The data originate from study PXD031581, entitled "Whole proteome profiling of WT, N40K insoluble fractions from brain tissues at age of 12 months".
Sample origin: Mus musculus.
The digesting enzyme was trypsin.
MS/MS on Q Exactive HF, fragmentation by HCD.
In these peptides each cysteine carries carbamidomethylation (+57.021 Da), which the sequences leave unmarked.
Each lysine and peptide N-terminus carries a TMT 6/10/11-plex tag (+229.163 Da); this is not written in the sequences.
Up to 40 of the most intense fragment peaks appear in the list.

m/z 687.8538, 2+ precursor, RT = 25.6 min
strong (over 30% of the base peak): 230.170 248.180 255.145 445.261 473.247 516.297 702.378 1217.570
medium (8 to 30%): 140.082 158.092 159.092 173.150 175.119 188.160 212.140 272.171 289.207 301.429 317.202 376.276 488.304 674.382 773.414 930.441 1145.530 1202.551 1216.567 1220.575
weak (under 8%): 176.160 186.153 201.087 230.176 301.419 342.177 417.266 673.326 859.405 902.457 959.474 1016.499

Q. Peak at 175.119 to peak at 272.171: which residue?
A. Spacing 97.052 -> proline (P), residue mass 97.053.

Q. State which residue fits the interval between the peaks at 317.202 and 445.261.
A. The spacing comes out at 128.059. That corresponds to glutamine (Q), residue mass 128.059.

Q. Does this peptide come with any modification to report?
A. No, nothing to report.

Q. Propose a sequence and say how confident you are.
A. SQAWAEGGSPR (0.99)

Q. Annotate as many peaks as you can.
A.
175.12: y1
272.17: y2
473.25: y5
673.33: y7
859.41: y8
930.44: y9
317.20: b1
445.26: b2
516.30: b3
702.38: b4
773.41: b5
902.46: b6
959.47: b7
1016.50: b8
158.09: y1-NH3
255.15: y2-NH3
342.18: y3-NH3
289.21: a1
417.27: a2
488.30: a3
674.38: a4
201.09: internal AE
159.09: immonium W
230.17: cleaved tag

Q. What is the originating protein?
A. Junction-mediating and -regulatory protein (Jmy, Q9QXM1), residues 100 to 110.

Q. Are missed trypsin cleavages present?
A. Zero missed sites.

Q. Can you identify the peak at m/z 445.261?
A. The peak at m/z 445.261 comes from b2, that is, the first 2 residues (SQ), charge 1+.